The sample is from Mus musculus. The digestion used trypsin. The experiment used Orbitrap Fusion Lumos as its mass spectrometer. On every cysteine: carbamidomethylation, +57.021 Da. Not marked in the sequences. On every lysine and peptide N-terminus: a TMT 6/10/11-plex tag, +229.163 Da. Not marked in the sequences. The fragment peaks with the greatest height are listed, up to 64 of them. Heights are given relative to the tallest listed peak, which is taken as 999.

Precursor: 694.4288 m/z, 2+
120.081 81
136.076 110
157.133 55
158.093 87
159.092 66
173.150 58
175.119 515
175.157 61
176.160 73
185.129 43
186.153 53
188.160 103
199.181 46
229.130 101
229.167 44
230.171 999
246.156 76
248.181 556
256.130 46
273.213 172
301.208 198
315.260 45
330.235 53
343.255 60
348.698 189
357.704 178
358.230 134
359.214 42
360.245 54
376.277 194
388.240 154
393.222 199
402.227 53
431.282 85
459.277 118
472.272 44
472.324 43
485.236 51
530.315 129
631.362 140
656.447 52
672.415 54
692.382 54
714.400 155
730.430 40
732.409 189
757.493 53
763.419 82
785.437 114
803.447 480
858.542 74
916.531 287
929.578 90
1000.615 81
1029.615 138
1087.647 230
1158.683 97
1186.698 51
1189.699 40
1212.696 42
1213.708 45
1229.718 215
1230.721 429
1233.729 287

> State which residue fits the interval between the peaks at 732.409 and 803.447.
The residue matching the gap of 71.038 is alanine (A), residue mass 71.037.

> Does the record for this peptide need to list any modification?
The answer is no.

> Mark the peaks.
ion	m/z
y1	175.119
y2	246.156
y4	472.324
y6	656.447
y7	757.493
y8	858.542
y9	929.578
y10	1000.615
y11	1087.647
b1	301.208
b2	388.240
b3	459.277
b4	530.315
b5	631.362
b6	732.409
b7	803.447
b8	916.531
b9	1029.615
y1-NH3	158.093
y2-NH3	229.130
b6-H2O	714.400
b7-H2O	785.437
a1	273.213
a2	360.245
a3	431.282
int. AI-CO	157.133
int. AI	185.129
cleaved tag	230.171

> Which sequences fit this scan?
1. ASAATTAILIAR | 99%

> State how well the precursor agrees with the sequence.
The theoretical value, m/z 694.4272, yields a relative error of +2.4 ppm.

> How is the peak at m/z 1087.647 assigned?
Assignment for m/z 1087.647: y11, i.e. the last 11 residues (SAATTAILIAR), charge 1+.

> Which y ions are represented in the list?
y1, y2, y4, y6, y7, y8, y9, y10 and y11.

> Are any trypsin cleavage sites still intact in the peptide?
None.